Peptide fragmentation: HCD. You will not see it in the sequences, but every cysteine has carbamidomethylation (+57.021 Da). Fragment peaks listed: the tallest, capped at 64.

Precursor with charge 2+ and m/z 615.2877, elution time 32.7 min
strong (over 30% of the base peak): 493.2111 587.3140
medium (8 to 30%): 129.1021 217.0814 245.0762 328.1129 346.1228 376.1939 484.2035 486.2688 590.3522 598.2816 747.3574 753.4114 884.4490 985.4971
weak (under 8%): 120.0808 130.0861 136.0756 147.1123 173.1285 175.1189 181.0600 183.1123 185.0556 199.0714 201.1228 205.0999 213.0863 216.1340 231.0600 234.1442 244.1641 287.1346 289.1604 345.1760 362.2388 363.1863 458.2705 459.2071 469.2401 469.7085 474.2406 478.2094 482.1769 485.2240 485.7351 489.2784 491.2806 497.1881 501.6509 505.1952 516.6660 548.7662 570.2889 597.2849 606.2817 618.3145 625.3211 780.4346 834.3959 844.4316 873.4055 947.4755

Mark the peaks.
147.1123 y(1), 362.2388 y(3), 491.2806 y(4), 590.3522 y(5), 753.4114 y(6), 884.4490 y(7), 985.4971 y(8), 245.0762 b(2), 346.1228 b(3), 129.1021 y(1)-H2O, 130.0861 y(1)-NH3, 548.7662 y(9)-H2O++, 328.1129 b(3)-H2O, 217.0814 a(2), 606.2817 precursor-H2O++, 345.1760 int. ESK, 136.0756 imm Y

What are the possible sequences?
DETMYVESKK
ID confidence: 95%

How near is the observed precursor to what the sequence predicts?
Error -3.0 ppm vs. calculated m/z 615.2896.

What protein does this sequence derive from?
Actin-related protein 2/3 complex subunit 2 (ARPC2, O15144), residues 149 to 158.

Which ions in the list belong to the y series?
y1, y3, y4, y5, y6, y7 and y8.

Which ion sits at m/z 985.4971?
The ion at m/z 985.4971 is y(8), corresponding to the last 8 residues (TMYVESKK), charge 1+.